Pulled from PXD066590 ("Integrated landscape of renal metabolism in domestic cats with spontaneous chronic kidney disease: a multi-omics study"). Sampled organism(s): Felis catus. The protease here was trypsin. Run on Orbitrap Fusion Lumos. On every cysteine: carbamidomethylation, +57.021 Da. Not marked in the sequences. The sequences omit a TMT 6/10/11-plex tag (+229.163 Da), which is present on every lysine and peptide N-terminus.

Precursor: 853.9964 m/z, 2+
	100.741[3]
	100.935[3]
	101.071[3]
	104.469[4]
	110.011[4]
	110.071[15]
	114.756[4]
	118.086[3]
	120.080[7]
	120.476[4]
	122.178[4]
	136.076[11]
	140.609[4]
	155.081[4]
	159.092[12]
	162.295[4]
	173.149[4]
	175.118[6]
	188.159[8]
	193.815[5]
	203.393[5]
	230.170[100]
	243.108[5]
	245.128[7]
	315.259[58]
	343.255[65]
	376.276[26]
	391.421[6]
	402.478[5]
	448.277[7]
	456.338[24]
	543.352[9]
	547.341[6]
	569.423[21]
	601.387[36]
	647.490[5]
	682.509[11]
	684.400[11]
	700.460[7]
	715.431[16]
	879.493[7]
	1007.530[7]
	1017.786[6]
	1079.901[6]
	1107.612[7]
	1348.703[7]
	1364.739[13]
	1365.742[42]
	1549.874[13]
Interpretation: IPFIEYNPQK
P(correct): 95%
Formula: C76[13C]8H129N15[15N]2O20
Matched intensity: 54%
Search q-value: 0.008
From protein: Sulfotransferase (LOC101091113, A0ABI7XJ22)
Location: 94-103
Protein's organism: Felis catus
Measured neutral mass: 1705.978 Da
Residues whose order the peaks leave open: P2-I4, E5-Y6, P8-Q9
What each peak is:
- 376.276: y1
- 601.387: y3
- 715.431: y4
- 1007.530: y6
- 1364.739: y9
- 343.255: b1
- 700.460: b4
- 315.259: a1
- 101.071: Q immonium
- 120.080: F immonium
- 136.076: Y immonium
- 230.170: cleaved tag